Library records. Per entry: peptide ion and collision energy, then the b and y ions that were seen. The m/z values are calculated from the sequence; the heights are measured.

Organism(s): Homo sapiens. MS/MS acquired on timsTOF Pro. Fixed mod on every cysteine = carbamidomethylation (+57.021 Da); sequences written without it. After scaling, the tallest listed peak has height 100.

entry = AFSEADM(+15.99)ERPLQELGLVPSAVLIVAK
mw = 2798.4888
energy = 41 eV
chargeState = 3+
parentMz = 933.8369
m/z | intensidad | asignación
218.150 | 82 | y2
430.302 | 27 | y4
435.187 | 29 | b4
449.292 | 61 | y9(2+)
506.225 | 30 | b5
543.386 | 44 | y5
555.368 | 59 | y11(2+)
621.251 | 39 | b6
632.287 | 72 | b11(2+)
642.455 | 80 | y6
696.317 | 55 | b12(2+)
713.492 | 24 | y7
760.838 | 79 | b13(2+)
768.287 | 50 | b7
800.524 | 44 | y8
817.380 | 56 | b14(2+)
845.891 | 42 | b15(2+)
874.040 | 53 | y17(2+)
897.577 | 100 | y9
902.433 | 32 | b16(2+)
951.967 | 68 | b17(2+)
996.645 | 93 | y10
1053.431 | 49 | b9
1147.643 | 25 | y21(2+)
1166.751 | 29 | y12
1263.567 | 30 | b11
1279.835 | 38 | y13
1291.199 | 42 | y24(2+)
1291.680 | 31 | b24(2+)

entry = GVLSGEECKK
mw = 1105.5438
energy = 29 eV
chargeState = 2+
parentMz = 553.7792
m/z | intensidad | asignación
270.181 | 63 | b3
357.213 | 78 | b4
564.281 | 100 | y4
672.320 | 63 | b7
693.324 | 95 | y5
750.345 | 62 | y6
837.377 | 37 | y7
950.461 | 53 | y8

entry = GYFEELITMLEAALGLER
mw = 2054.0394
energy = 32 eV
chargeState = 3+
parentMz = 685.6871
m/z | intensidad | asignación
294.179 | 41 | y5(2+)
304.162 | 65 | y2
368.160 | 65 | b3
417.246 | 56 | y3
474.267 | 100 | y4
486.280 | 61 | y9(2+)
497.203 | 56 | b4
587.351 | 78 | y5
602.324 | 39 | y11(2+)
626.246 | 73 | b5
658.388 | 26 | y6
729.425 | 67 | y7
739.330 | 52 | b6
844.450 | 4 | y15(2+)
852.414 | 30 | b7
858.468 | 45 | y8
953.461 | 23 | b8
971.552 | 18 | y9
1084.502 | 21 | b9
1102.593 | 41 | y10
1197.586 | 22 | b10
1316.724 | 33 | y12
1326.629 | 15 | b11

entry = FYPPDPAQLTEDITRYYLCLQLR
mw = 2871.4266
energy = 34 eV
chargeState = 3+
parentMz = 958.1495
m/z | intensidad | asignación
311.139 | 77 | b2
620.271 | 44 | b5
717.324 | 100 | b6
922.472 | 63 | y14(2+)
954.462 | 88 | b16(2+)
1127.089 | 40 | y18(2+)
1281.655 | 40 | y21(2+)

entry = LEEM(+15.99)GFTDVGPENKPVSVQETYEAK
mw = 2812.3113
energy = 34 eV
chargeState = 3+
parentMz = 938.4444
m/z | intensidad | asignación
372.177 | 20 | b3
510.256 | 72 | y4
519.212 | 30 | b4
625.817 | 70 | y11(2+)
723.302 | 93 | b6
740.346 | 73 | y6
746.886 | 67 | y13(2+)
782.353 | 59 | b14(2+)
824.349 | 86 | b7
859.933 | 92 | y15(2+)
868.405 | 50 | y7
880.414 | 71 | b16(2+)
888.444 | 76 | y16(2+)
937.978 | 74 | y17(2+)
939.376 | 73 | b8
995.492 | 100 | y18(2+)
1038.445 | 64 | b9
1054.505 | 58 | y9
1148.061 | 58 | y21(2+)
1221.578 | 45 | y22(2+)
1250.626 | 30 | y11
1286.100 | 32 | y23(2+)
1321.562 | 61 | b12